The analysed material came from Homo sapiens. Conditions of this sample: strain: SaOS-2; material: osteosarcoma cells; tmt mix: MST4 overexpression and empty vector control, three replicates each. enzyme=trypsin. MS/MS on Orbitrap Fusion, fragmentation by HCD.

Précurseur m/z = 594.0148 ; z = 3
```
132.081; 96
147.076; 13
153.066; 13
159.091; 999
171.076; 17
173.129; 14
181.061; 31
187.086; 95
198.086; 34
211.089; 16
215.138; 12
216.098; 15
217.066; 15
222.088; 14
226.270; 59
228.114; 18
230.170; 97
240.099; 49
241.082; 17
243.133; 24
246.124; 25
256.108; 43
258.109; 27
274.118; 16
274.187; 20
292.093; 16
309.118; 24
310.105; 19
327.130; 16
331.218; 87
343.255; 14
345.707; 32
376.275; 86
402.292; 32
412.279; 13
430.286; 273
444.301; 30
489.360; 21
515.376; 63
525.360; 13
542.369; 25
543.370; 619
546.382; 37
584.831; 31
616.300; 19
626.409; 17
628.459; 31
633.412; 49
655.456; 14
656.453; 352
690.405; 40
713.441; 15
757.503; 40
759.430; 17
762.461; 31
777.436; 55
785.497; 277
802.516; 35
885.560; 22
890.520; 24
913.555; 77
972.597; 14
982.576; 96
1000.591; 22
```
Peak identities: 230.17 = whole tag, 343.26 = b1, 376.28 = y1, 444.30 = b2, 489.36 = y2, 515.38 = a3, 525.36 = b3-18, 543.37 = b3, 546.38 = y3, 626.41 = b4-64, 633.41 = y4, 690.41 = b4, 713.44 = b5-64, 759.43 = b5-18, 762.46 = y5, 777.44 = b5, 890.52 = b6
Putative peptide: (+229.16)-LTVM(+15.99)SLQESGLK(+229.16)
Est. probability: 0.99
Formula: C72[13C]8H140N16[15N]2O24S
Calculated monoisotopic mass: 1779.0218 Da
Share of listed intensity explained: 27%
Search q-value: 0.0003
Protein: Filamin-B (FLNB, O75369)
Position in protein: 2290-2301
Species: Homo sapiens
Measured neutral mass: 1779.023 Da
Stretches of unproven order: none